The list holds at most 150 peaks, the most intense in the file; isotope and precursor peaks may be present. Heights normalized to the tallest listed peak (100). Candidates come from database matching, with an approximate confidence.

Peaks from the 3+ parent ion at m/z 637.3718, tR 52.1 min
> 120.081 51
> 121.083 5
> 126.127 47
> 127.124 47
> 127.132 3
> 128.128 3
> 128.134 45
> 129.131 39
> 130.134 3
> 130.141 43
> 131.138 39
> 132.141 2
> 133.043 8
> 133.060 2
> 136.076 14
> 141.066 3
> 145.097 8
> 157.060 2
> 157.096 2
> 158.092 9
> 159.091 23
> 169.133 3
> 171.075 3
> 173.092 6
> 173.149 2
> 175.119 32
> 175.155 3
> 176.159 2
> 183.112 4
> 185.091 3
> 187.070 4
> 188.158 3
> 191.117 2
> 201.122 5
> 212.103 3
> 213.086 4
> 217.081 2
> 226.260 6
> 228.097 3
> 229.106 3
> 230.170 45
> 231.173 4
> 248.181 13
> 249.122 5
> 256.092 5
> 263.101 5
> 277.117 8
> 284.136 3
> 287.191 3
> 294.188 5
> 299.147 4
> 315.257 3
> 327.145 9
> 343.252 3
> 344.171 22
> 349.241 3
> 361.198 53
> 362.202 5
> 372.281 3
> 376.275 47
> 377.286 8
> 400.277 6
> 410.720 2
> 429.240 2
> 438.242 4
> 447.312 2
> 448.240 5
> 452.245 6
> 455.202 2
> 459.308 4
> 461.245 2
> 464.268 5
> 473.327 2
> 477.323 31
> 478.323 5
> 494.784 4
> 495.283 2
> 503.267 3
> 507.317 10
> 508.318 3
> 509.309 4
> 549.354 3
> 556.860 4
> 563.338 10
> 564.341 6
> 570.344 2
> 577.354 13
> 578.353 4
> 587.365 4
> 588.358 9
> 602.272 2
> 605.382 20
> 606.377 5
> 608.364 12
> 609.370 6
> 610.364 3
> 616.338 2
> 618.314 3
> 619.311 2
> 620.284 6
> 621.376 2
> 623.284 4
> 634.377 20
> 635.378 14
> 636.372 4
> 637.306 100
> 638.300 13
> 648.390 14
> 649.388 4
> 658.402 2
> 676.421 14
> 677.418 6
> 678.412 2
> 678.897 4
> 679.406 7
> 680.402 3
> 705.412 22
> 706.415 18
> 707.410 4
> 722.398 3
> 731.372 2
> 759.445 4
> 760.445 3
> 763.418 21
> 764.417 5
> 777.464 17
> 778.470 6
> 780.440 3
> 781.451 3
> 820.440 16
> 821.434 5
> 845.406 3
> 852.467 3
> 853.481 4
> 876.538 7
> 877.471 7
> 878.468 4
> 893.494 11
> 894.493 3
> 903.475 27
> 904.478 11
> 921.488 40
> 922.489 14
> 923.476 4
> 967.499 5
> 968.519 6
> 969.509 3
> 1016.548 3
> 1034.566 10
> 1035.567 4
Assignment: [+229.1629]-FSLADGTIVTAQTK[+229.1629]
P(correct): 99%
Modified residues: a TMT 6/10/11-plex tag on the N-terminus and a TMT 6/10/11-plex tag on K14
Intensity explained: 53%
Bonds covered: 12 of 13
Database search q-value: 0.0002
Species: Homo sapiens
Neutral mass: 1909.094 Da
Marked peaks: imm F at 120.081 | imm F 13C at 121.083 | reporter at 126.127 | reporter at 127.124 | reporter at 127.132 | reporter at 128.128 | reporter at 128.134 | reporter at 129.131 | reporter at 130.134 | reporter at 130.141 | reporter at 131.138 | reporter 13C at 132.141 | int(TA-CO) at 145.097 | int(TA) at 173.092 | int(SL-H2O) at 183.112 | int(AD) at 187.070 | int(SL) at 201.122 | whole tag at 230.170 | whole tag 13C at 231.173 | y(3)-H2O(2+) at 294.188 | a(1) at 349.241 | y(1) at 376.275 | y(2)-H2O at 459.308 | b(2) at 464.268 | y(2) at 477.323 | y(2) 13C at 478.323 | a(3) at 549.354 | b(3) at 577.354 | b(3) 13C at 578.353 | y(3)-H2O at 587.365 | y(3)-NH3 at 588.358 | y(3) at 605.382 | b(4) at 648.390 | b(4) 13C at 649.388 | y(4)-H2O at 658.402 | y(4) at 676.421 | y(4) 13C at 677.418 | b(5) at 763.418 | b(5) 13C at 764.417 | y(5) at 777.464 | y(5) 13C at 778.470 | b(6) at 820.440 | y(6) at 876.538 | a(7) at 893.494 | a(7) 13C at 894.493 | b(7)-H2O at 903.475 | b(7)-H2O 13C at 904.478 | b(7) at 921.488 | b(7) 13C at 922.489 | b(8) at 1034.566 | b(8) 13C at 1035.567

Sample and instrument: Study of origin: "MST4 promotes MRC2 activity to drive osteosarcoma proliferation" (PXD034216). This sample is of Homo sapiens origin. Sample conditions: strain: SaOS-2; material: osteosarcoma cells; tmt mix: MST4 overexpression and empty vector control, three replicates each. Digestion: trypsin. Run on Orbitrap Fusion, fragmented with HCD.